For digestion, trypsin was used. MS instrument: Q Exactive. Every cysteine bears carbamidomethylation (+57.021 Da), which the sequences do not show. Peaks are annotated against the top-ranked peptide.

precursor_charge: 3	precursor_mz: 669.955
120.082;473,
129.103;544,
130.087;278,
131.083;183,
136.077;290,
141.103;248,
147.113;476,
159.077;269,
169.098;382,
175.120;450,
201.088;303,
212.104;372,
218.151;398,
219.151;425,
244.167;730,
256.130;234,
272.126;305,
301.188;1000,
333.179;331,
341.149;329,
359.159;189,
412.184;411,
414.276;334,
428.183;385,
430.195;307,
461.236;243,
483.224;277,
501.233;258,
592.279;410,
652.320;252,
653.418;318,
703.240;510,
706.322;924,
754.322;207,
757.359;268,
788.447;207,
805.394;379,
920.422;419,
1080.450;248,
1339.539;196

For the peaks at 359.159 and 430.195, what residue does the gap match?
The gap comes to 71.036. The residue that fits is alanine (A), residue mass 71.037.

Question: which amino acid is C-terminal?
Lysine (K)

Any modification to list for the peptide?
None to report.

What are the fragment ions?
147.11 y1 +K; 218.15 y2 +A; 333.18 y3 +D; 461.24 y4 +Q; 592.28 y5 +M; 706.32 y6 +N; 805.39 y7 +V; 920.42 y8 +D; 1080.45 y9 +C; 1339.54 y12 +SGD; 754.32 y14(2+) +PA; 159.08 b2 +AS; 359.16 b4 +AE; 430.20 b5 +A; 501.23 b6 +A; 129.10 y1-18; 130.09 y1-17; 212.10 b3-18; 341.15 b4-18; 412.18 b5-18; 483.22 b6-18; 131.08 a2; 141.10 internal AP-28; 169.10 internal AP; 201.09 internal AE; 256.13 internal PAS; 272.13 internal AEA; 428.18 internal PASGD

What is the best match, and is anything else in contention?
ASAEAAPASGDCDVNMQDAK (confident)